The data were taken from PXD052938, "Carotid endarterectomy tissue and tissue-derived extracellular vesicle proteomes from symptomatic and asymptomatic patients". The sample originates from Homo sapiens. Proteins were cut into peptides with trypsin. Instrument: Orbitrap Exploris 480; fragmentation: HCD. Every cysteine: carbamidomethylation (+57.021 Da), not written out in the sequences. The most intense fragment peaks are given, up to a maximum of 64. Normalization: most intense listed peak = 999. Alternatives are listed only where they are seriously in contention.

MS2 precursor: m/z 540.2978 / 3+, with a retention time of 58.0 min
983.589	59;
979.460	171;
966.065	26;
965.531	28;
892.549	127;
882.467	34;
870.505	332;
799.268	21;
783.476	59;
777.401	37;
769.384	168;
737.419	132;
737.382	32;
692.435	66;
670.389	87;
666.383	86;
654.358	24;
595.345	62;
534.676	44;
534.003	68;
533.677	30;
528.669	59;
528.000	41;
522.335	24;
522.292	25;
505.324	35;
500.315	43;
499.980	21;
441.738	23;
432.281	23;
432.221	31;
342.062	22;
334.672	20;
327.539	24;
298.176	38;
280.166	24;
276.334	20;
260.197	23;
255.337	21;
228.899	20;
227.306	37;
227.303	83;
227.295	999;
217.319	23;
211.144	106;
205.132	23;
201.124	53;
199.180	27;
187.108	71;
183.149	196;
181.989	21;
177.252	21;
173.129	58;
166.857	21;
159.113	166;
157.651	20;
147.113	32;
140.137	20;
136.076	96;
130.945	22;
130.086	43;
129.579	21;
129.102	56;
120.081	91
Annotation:
  147.113 y(1)+ +K
  260.197 y(2)+ +L
  432.281 y(4)+ +TA
  595.345 y(5)+ +Y
  298.176 y(5)++
  666.383 y(6)+ +A
  737.419 y(7)+ +A
  965.531 y(9)+ +DL
  654.358 b(6)+
  769.384 b(7)+ +D
  882.467 b(8)+ +L
  441.738 b(8)++
  129.102 y(1)-H2O+
  130.086 y(1)-NH3+
  136.076 imm. Y
Matches:
- TPRDLADLAAYTALK: 99%
Elemental formula: C72H119N19O23; Error: -0.6 ppm; Share of listed intensity explained: 19%; Bond coverage: 8 of 14; Protein match: Laminin subunit alpha-5 (LAMA5, O15230); Position in protein: 2749-2763; Organism: Homo sapiens